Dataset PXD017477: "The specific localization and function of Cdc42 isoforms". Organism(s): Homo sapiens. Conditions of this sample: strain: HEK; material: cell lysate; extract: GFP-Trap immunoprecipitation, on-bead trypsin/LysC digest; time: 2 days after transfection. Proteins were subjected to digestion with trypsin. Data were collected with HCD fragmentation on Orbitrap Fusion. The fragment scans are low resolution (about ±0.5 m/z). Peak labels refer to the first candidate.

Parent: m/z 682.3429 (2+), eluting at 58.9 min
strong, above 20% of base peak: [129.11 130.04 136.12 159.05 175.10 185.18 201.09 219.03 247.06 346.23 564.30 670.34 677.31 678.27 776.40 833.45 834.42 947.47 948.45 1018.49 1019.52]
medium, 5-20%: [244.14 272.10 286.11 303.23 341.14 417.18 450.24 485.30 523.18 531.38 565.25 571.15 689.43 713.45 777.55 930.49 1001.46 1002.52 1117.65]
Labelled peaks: y1 175.10, a2 219.03, b2 247.06, y2-NH3 286.11, y2 303.23, b3 346.23, b4 417.18, y3 450.24, y4 564.30, y4 isotope 565.25, b6-NH3 571.15, b7-NH3 670.34, y5 677.31, y5 isotope 678.27, y6 776.40, y6 isotope 777.55, y7 833.45, y7 isotope 834.42, y8-NH3 930.49, y8 947.47, y8 isotope 948.45, y9-NH3 1001.46, y9 1018.49, y9 isotope 1019.52, y10 1117.65
Suggested sequence: MDVANGVINFQR, confident
Modifications: none
Formula: C58H94N18O18S
Monoisotopic mass: 1362.6714 Da
Precursor error: -0.1 ppm
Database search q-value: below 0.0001
Species: Homo sapiens